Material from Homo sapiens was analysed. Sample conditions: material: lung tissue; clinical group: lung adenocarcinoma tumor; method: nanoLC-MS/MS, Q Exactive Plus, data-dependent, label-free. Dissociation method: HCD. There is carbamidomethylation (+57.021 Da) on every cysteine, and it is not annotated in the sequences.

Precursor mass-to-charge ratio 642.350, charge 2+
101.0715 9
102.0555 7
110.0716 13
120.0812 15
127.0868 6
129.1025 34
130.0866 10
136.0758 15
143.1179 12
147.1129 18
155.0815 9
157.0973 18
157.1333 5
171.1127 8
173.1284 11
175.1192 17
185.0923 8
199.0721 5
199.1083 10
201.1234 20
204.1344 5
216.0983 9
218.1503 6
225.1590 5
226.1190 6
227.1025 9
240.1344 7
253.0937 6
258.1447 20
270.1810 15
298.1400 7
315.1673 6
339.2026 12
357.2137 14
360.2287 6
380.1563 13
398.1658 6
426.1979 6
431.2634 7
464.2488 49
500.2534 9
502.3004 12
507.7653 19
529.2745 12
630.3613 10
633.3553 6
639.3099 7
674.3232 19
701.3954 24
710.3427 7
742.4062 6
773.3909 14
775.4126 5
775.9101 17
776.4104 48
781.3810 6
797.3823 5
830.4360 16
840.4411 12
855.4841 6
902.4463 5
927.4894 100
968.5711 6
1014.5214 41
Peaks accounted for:
927.4894	y_10
464.2488	y_10^2+
1014.5214	y_11
129.1025	a_2
701.3954	y_8
201.1234	y_2-NH3
258.1447	internal GIS
507.7653	y_11^2+
147.1129	y_1
157.0973	b_2
830.4360	y_9
270.1810	b_3
357.2137	b_4
339.2026	b_4-H2O
502.3004	y_6
143.1179	internal GI-CO
630.3613	y_7
130.0866	y_1-NH3
199.1083	internal PE-CO
101.0715	imm. Q
227.1025	internal PE
185.0923	internal SP
171.1127	internal GI
431.2634	y_5
102.0555	imm. E
298.1400	internal PEA
240.1344	internal GIS-H2O
360.2287	y_4
218.1503	y_2
426.1979	internal PEAQ
Peptide: VGISPEAQAAAAAK 99%
Mods: none
Elemental formula: C55H94N16O19
Calculated monoisotopic mass: 1282.6881 Da
Observed mass: 1282.685 Da
Order not fixed by the main ion series: V1-G2